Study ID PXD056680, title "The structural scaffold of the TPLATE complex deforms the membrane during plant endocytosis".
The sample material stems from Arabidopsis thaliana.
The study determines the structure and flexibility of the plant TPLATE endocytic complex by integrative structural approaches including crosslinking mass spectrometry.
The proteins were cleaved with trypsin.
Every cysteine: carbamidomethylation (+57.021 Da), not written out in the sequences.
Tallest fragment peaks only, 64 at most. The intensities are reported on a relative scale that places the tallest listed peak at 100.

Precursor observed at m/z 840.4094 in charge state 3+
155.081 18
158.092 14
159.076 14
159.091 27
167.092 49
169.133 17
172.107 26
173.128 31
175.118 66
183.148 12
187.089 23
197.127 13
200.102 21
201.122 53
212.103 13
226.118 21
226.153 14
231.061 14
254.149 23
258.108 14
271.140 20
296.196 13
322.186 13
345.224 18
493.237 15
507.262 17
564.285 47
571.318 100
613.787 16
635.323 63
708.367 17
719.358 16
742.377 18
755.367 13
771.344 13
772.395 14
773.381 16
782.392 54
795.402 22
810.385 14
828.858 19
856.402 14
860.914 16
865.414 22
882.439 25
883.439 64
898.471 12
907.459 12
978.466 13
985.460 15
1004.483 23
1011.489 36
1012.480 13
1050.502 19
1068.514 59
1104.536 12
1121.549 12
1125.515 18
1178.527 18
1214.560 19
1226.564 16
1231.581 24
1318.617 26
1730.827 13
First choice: TVVSFNAAPAGWSYGQTFAGGQFR
Certainty: 0.99
PTMs: none
Bond coverage: 13 of 23
Peak labels:
m/z 175.118: y1
m/z 322.186: y2
m/z 507.262: y4
m/z 564.285: y5
m/z 635.323: y6
m/z 782.392: y7
m/z 883.439: y8
m/z 1011.489: y9
m/z 1068.514: y10
m/z 1231.581: y11
m/z 1318.617: y12
m/z 865.414: y16 2+
m/z 201.122: b2
m/z 158.092: y1-NH3
m/z 1050.502: y10-H2O
m/z 1214.560: y11-NH3
m/z 856.402: y16-H2O 2+
m/z 772.395: b8-H2O
m/z 773.381: b8-NH3
m/z 173.128: a2
m/z 226.118: int(PAG)
m/z 159.091: immonium W